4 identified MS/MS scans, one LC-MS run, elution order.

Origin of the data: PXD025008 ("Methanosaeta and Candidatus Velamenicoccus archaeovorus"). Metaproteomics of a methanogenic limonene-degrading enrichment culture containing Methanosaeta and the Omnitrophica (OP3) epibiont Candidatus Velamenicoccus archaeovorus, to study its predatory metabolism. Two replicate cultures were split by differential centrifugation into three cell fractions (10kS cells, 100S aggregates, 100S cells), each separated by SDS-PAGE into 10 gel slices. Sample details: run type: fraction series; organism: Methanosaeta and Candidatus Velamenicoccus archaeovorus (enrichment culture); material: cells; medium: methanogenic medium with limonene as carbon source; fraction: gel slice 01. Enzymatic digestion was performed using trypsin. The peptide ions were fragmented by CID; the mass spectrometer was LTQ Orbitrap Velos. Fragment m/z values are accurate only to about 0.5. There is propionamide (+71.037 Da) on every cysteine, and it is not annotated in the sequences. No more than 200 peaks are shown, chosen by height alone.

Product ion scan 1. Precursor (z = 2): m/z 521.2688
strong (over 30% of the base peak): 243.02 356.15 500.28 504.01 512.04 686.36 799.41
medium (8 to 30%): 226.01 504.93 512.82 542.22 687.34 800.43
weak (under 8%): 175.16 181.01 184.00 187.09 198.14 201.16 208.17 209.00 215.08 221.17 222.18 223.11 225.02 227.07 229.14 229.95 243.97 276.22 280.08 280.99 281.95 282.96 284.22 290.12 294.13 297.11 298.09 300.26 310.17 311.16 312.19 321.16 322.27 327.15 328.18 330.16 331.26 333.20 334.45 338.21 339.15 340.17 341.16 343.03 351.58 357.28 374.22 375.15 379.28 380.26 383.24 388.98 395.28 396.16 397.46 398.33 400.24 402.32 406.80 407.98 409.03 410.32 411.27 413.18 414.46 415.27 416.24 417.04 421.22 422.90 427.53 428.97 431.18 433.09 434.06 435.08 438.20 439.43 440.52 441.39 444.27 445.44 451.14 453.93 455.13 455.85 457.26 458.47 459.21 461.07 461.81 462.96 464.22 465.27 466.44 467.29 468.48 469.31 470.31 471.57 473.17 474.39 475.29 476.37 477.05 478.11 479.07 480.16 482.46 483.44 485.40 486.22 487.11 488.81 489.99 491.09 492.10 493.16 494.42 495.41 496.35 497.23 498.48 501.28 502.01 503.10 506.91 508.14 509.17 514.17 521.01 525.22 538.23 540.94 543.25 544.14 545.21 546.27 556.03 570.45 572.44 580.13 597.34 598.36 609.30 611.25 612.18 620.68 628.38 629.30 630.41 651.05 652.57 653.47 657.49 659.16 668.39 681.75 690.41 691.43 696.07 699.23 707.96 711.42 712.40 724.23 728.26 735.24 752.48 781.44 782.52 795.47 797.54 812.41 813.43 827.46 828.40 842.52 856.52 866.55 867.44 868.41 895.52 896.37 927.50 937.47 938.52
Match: NQIGEPLDR (99%)
Ions assigned:
686.36	y6
799.41	y7
356.15	b3
243.02	b2
500.28	y4
512.04	precursor-18^2
800.43	y7 M+1
687.34	y6 M+1
542.22	b5
226.01	b2-17
629.30	y5
339.15	b3-17
413.18	b4
464.22	y8^2
501.28	y4 M+1
357.28	b3 M+1
668.39	y6-18
630.41	y5 M+1
543.25	b5 M+1

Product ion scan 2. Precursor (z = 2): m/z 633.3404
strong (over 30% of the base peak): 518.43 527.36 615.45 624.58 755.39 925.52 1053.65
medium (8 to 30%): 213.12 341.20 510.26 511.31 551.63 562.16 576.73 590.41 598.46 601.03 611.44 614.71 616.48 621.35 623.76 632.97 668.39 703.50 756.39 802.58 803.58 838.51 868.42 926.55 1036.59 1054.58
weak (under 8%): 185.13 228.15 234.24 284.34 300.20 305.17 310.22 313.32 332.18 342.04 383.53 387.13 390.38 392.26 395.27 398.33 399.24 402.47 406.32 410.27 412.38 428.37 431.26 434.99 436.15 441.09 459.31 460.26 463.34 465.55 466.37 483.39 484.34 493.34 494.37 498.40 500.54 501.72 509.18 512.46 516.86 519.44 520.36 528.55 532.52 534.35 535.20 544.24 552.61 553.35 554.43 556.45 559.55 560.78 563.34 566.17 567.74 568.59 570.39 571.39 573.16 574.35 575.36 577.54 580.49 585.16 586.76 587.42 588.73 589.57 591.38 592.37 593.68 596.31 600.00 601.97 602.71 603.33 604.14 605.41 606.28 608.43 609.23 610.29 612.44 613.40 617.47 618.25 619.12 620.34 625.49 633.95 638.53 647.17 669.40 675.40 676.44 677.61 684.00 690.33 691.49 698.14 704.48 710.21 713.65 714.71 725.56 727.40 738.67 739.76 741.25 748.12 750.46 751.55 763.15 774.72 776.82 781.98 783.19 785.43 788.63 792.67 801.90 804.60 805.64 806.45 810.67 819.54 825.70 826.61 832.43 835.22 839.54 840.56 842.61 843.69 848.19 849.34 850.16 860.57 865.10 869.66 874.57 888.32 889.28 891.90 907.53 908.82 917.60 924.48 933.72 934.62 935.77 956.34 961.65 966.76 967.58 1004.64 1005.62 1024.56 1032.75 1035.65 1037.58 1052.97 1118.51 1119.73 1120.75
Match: IVQGLSDFTASK (99%)
Ions assigned:
527.36	y10^2
1053.65	y10
518.43	y10-18^2
925.52	y9
624.58	precursor-18^2
755.39	y7
926.55	y9 M+1
1054.58	y10 M+1
668.39	y6
511.31	b5
868.42	y8
1036.59	y10-17
213.12	b2
598.46	b6
341.20	b3
756.39	y7 M+1
483.39	a5
553.35	y5
406.32	y4
1037.58	y10-17 M+1
860.57	b8
512.46	b5 M+1
305.17	y3
669.40	y6 M+1
398.33	b4
234.24	y2
494.37	b5-17
554.43	y5 M+1
493.34	b5-18

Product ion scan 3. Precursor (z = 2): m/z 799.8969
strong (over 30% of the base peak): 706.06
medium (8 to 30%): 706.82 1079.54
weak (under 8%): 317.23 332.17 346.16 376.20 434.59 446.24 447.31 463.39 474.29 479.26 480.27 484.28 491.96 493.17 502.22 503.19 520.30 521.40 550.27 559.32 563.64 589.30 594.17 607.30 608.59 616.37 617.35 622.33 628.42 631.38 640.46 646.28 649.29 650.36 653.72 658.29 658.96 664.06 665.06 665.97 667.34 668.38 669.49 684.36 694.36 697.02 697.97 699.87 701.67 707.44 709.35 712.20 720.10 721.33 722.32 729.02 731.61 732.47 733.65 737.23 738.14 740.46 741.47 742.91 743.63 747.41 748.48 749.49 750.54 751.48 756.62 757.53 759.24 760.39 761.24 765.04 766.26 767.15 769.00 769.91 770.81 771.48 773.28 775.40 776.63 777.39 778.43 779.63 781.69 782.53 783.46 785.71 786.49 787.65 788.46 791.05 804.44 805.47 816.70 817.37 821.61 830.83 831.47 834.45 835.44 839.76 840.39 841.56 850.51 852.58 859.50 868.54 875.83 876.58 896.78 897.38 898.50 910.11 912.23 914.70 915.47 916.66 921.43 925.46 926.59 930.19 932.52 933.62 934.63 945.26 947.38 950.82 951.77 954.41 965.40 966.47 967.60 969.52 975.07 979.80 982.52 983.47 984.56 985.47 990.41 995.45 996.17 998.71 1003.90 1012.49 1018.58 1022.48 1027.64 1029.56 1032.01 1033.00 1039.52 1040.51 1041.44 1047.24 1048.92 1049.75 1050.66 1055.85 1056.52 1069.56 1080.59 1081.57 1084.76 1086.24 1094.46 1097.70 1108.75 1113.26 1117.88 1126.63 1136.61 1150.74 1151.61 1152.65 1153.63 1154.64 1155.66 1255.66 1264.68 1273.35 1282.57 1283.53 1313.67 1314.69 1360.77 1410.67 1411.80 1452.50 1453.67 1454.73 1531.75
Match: TSPYAFQGMGLEGLK (99%)
Ions assigned:
706.06	y13^2
1079.54	y10
932.52	y9
1080.59	y10 M+1
616.37	y6
1150.74	y11
791.05	precursor-18^2
667.34	b6
520.30	b5
1151.61	y11 M+1
1282.57	b12
983.47	b9
933.62	y9 M+1
697.02	y13-18^2
777.39	b7-18
747.41	y7
984.56	b9 M+1
617.35	y6 M+1
1283.53	b12 M+1
668.38	b6 M+1
748.48	y7 M+1
521.40	b5 M+1

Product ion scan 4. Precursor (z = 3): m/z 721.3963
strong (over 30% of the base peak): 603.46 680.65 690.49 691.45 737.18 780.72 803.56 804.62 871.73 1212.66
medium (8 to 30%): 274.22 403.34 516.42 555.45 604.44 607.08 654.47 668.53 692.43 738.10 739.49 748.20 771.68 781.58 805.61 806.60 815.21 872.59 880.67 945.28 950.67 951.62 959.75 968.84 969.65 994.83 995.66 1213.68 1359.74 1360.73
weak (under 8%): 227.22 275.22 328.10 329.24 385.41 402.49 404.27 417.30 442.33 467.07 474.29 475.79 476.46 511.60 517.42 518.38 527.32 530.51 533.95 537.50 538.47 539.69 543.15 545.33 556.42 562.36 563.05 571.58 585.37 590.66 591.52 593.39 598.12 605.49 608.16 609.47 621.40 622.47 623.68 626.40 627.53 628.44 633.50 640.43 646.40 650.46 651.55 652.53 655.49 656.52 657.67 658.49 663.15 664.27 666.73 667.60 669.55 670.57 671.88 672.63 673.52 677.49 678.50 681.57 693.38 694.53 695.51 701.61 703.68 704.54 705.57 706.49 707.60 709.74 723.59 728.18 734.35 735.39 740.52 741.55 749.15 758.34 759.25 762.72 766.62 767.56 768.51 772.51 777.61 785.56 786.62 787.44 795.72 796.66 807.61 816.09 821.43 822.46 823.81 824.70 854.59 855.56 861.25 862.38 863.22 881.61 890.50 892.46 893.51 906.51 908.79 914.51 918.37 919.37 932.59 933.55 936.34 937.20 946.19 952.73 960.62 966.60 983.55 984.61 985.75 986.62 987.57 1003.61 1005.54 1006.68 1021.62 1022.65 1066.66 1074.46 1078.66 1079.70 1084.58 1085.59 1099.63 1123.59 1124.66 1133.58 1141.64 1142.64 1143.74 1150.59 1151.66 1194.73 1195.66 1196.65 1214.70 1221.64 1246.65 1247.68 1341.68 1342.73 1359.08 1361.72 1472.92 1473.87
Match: IITNLLADETGAFLSSLEVR (99%)
Ions assigned:
690.49	y6
603.46	y5
803.56	y7
871.73	b17-18^2
737.18	b14^2
691.45	y6 M+1
1212.66	b12
780.72	b15^2
680.65	b13^2
516.42	y4
968.84	y18^2
403.34	y3
994.83	b19^2
950.67	y8
1213.68	b12 M+1
607.08	b12^2
815.21	b16-18^2
945.28	b18^2
604.44	y5 M+1
668.53	b6
1359.74	b13
771.68	b15-18^2
1360.73	b13 M+1
555.45	b5
951.62	y8 M+1
274.22	y2
748.20	y14^2
880.67	b17^2
959.75	y18-18^2
517.42	y4 M+1
669.55	b6 M+1
1141.64	b11
983.55	b9
404.27	y3 M+1
854.59	b8
651.55	b6-17
1194.73	b12-18
442.33	b4
556.42	b5 M+1
1142.64	b11 M+1
785.56	y7-18
1078.66	y10
1021.62	y9
650.46	b6-18
984.61	b9 M+1
932.59	y8-18
855.56	b8 M+1
1472.92	b14
652.53	b6-17 M+1
1079.70	y10 M+1
1473.87	b14 M+1
1022.65	y9 M+1
933.55	y8-18 M+1